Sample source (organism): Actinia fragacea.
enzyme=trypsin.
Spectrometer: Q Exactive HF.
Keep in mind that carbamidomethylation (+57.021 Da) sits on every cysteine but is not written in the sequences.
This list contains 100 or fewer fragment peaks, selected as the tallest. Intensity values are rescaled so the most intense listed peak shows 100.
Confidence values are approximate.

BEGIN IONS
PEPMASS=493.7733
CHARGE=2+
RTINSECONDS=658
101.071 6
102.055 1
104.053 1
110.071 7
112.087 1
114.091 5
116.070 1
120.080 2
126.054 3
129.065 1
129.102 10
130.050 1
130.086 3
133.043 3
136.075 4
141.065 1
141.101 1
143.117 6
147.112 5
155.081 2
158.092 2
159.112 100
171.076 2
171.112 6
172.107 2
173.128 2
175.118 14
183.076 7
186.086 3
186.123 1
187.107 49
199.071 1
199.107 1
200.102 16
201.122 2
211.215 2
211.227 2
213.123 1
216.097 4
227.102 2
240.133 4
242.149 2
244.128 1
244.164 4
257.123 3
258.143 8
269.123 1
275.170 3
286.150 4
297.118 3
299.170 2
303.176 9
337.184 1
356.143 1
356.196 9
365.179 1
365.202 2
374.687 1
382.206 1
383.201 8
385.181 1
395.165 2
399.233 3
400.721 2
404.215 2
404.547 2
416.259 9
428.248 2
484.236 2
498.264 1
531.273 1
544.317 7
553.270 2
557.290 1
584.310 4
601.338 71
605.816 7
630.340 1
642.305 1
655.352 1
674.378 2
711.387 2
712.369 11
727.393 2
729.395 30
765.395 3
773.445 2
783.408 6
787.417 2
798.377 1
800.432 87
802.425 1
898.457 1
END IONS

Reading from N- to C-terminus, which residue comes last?
Arginine (R)

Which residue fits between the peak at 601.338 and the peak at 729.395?
gap=128.057; residue=glutamine (Q); residue mass=128.059

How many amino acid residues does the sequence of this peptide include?
9 residues long.

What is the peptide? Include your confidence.
SVAQGQIQR
Confidence: 0.99
Other candidates: -

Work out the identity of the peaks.
  175.12 y1
  303.18 y2
  416.26 y3
  544.32 y4
  601.34 y5
  729.40 y6
  365.20 y6++
  800.43 y7
  400.72 y7++
  187.11 b2
  258.14 b3
  158.09 y1-NH3
  286.15 y2-NH3
  399.23 y3-NH3
  584.31 y5-NH3
  712.37 y6-NH3
  783.41 y7-NH3
  240.13 b3-H2O
  553.27 b6-H2O
  159.11 a2
  143.12 int. VA-CO
  171.11 int. VA
  172.11 int. AQ-CO
  186.09 int. QG
  200.10 int. AQ
  242.15 int. QI
  257.12 int. AQG
  299.17 int. VAQ
  385.18 int. AQGQ
  101.07 imm Q
  112.09 imm R-NH3

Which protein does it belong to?
Sodium/potassium/calcium exchanger 3-like (LOC116286356, A0A6P8H7I8, Actinia tenebrosa), residues 381 to 389.

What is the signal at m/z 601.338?
m/z 601.338 represents y5, namely the last 5 residues (GQIQR), charge 1+.

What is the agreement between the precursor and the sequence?
The computed m/z is 493.7725; the error is therefore +1.6 ppm.